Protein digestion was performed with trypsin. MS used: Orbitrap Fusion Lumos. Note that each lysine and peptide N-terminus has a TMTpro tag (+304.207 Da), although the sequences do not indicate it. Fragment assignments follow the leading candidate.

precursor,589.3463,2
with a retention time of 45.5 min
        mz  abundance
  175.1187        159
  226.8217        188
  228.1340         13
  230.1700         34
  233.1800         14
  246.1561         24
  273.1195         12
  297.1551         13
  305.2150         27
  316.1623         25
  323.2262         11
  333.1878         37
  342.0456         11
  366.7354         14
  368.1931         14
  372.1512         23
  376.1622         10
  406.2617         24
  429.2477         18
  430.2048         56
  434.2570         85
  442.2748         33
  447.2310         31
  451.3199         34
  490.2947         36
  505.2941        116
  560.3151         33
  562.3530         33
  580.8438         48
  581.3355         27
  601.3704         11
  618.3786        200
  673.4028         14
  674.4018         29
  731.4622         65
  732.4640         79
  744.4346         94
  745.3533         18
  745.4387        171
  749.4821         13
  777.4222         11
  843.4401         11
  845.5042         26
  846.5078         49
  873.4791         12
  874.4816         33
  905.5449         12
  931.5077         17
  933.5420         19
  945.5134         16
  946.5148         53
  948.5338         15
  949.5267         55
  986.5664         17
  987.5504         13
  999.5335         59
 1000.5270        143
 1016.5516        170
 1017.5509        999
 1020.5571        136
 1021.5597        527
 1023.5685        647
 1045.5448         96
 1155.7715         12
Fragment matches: 175.1187 is y1 +R, 246.1561 is y2 +A, 333.1878 is y3 +S, 447.2310 is y4 +N, 560.3151 is y5 +I, 673.4028 is y6 +I, 744.4346 is y7 +A, 434.2570 is b1 +E, 505.2941 is b2 +A, 618.3786 is b3 +I, 731.4622 is b4 +I, 845.5042 is b5 +N, 316.1623 is y3-NH3, 430.2048 is y4-NH3, 406.2617 is a1, 273.1195 is internal-NSA, 305.2150 is tag ion
Best match: EAIINSAR
Match probability: 0.99
Modified residues: only the fixed ones
Formula: C44[13C]7H89N13[15N]2O16
Precursor mass error: -0.6 ppm
Backbone bonds with an ion: 7 of 7
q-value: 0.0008
Precursor neutral mass: 1176.678 Da
Stretches of unproven order: none